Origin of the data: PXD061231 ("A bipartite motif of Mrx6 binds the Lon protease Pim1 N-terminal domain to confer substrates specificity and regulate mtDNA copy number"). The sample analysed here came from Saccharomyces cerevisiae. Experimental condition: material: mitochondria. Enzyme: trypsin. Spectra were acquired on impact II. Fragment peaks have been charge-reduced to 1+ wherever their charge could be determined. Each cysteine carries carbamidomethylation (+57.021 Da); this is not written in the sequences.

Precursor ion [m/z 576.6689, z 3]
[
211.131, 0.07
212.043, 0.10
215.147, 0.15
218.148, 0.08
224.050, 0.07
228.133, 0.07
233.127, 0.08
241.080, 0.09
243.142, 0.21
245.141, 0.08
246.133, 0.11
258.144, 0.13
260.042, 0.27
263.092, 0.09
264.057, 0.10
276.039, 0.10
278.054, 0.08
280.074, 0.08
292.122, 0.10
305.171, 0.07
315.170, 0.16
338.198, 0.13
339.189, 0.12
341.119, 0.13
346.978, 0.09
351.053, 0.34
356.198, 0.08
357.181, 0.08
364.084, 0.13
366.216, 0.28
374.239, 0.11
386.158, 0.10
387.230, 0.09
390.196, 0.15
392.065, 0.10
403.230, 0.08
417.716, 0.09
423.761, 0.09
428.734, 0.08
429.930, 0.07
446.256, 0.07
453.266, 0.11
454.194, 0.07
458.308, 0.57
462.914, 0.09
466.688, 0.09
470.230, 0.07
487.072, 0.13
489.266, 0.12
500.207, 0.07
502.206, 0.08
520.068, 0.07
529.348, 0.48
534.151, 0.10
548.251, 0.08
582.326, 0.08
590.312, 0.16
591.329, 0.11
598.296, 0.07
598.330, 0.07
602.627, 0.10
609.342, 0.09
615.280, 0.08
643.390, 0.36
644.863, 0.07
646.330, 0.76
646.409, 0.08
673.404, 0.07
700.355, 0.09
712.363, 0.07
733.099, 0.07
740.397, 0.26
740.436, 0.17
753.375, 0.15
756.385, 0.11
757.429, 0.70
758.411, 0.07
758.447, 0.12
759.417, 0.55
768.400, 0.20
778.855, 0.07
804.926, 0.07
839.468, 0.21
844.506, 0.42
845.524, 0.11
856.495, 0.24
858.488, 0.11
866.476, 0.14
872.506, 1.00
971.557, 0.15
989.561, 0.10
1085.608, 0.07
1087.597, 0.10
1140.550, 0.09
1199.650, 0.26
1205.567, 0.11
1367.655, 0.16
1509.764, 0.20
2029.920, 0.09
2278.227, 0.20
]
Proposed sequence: FQRVDILVNNAGILR (very strong)
Formula: C77H130N24O21
Explained intensity: 40%
Cleavages seen: 7 of 14
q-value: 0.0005
Protein match: Peroxisomal hydratase-dehydrogenase-epimerase (FOX2, Q02207)
Protein positions: 395-409
Precursor neutral mass: 1726.985 Da
Order taken from the database: F1-D5, G12-R15
Matched peaks: 458.308 [y4], 529.348 [y5], 643.390 [y6], 757.429 [y7], 856.495 [y8], 646.330 [b5], 759.417 [b6], 872.506 [b7], 971.557 [b8], 1085.608 [b9], 1199.650 [b10], 740.397 [y7-NH3], 839.468 [y8-NH3], 591.329 [b10-H2O²⁺], 844.506 [a7]